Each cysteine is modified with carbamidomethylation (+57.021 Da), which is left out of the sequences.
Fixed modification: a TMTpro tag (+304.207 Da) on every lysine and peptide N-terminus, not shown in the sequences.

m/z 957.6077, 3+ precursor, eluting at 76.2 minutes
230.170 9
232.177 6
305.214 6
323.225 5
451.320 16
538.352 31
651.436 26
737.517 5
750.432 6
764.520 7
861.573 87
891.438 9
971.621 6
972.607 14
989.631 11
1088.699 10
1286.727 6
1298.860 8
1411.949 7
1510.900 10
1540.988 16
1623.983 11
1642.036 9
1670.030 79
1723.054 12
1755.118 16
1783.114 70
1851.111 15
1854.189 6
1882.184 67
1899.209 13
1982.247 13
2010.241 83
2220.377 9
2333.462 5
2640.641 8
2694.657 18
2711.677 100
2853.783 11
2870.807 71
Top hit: KKELEEIVQPIISK [firm]
Mods: only the fixed ones; Mass error: +0.5 ppm; Protein: Endoplasmic reticulum chaperone BiP (Hspa5, P06761); Protein's organism: Rattus norvegicus; Precursor neutral mass: 2869.801 Da; Order not shown by the fragments: K2-E3
Fragment ions: [(305.214, "whole tag"), (451.320, "y1"), (538.352, "y2"), (651.436, "y3"), (737.517, "b1"), (764.520, "y4"), (861.573, "y5"), (971.621, "y6-H2O"), (972.607, "y6-NH3"), (989.631, "y6"), (1088.699, "y7"), (1298.860, "b3"), (1411.949, "b4"), (1540.988, "b5"), (1642.036, "a6"), (1670.030, "b6"), (1755.118, "a7"), (1783.114, "b7"), (1854.189, "a8"), (1882.184, "b8"), (1982.247, "a9"), (2010.241, "b9"), (2220.377, "b11"), (2333.462, "b12"), (2870.807, "prec")]

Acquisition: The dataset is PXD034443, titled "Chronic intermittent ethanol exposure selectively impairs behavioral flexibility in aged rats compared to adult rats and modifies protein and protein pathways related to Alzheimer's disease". The sample originates from Rattus norvegicus. Sample details: material: hippocampus; time: aged (70 weeks old at start); tmt mix: ethanol gavage and water gavage rats; fraction: 15. For digestion, trypsin was used. Source instrument: Q Exactive HF.